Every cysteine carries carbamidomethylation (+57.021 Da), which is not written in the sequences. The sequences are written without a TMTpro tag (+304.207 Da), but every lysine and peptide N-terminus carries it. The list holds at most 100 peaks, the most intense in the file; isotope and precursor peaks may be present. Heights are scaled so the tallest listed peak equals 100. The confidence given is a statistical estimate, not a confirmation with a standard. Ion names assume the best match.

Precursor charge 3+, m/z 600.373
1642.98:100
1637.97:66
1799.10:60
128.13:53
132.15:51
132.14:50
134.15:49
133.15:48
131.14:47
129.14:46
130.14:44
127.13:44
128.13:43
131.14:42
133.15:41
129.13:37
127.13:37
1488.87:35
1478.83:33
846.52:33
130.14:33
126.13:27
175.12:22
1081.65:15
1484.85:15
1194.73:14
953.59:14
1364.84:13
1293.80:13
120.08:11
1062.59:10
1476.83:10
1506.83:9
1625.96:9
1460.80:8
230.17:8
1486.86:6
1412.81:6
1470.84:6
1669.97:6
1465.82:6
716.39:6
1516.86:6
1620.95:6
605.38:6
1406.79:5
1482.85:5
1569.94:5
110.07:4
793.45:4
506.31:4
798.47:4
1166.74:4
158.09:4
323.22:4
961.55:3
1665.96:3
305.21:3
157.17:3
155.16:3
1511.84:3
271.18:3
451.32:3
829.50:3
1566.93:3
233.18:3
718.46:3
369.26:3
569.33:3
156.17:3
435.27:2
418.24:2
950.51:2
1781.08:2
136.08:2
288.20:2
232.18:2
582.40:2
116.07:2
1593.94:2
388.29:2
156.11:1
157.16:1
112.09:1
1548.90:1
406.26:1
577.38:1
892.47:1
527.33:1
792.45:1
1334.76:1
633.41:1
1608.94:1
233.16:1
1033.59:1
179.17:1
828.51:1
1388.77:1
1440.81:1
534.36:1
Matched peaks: y1 = 175.12 | y2 = 288.20 | y3 = 435.27 | y4 = 506.31 | y5 = 605.38 | y6 = 718.46 | y7 = 846.52 | y8 = 961.55 | y9 = 1062.59 | b1++ = 369.26 | b3 = 953.59 | b4 = 1081.65 | b5 = 1194.73 | b6 = 1293.80 | b7 = 1364.84 | y1-NH3 = 158.09 | y2-NH3 = 271.18 | y3-NH3 = 418.24 | y7-NH3 = 829.50 | a5 = 1166.74 | prec = 1799.10 | R-NH3 immonium = 112.09 | F immonium = 120.08 | whole tag = 305.21 | tag reporter = 126.13 | tag reporter = 127.13 | tag reporter = 127.13 | tag reporter = 128.13 | tag reporter = 128.13 | tag reporter = 129.13 | tag reporter = 129.14 | tag reporter = 130.14 | tag reporter = 130.14 | tag reporter = 131.14 | tag reporter = 131.14 | tag reporter = 132.14 | tag reporter = 132.15 | tag reporter = 133.15 | tag reporter = 133.15 | tag reporter = 134.15
Top hit: KTDQIVAFLR
P(correct): 99%
Also possible: -
PTMs: only the fixed ones | Share of listed intensity explained: 68% | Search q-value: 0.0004 | Protein match: Serine/threonine-protein phosphatase 6 regulatory subunit 1 isoform X1 (PPP6R1, A0A9F5IG06) | Protein's organism: Python bivittatus | Order not fixed by the main ion series: none

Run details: The sample was taken from Python bivittatus. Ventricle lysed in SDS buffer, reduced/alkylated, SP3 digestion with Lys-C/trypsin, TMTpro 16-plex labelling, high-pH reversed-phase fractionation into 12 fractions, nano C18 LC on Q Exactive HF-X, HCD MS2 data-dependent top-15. Conditions of this sample: material: heart ventricle tissue; mixed: pooled feeding timepoints (TMT multiplex). Protease: trypsin. Mass spectrometer: Q Exactive HF-X. Multiply charged fragments may be listed at their singly charged m/z, since the data were charge-deconvoluted.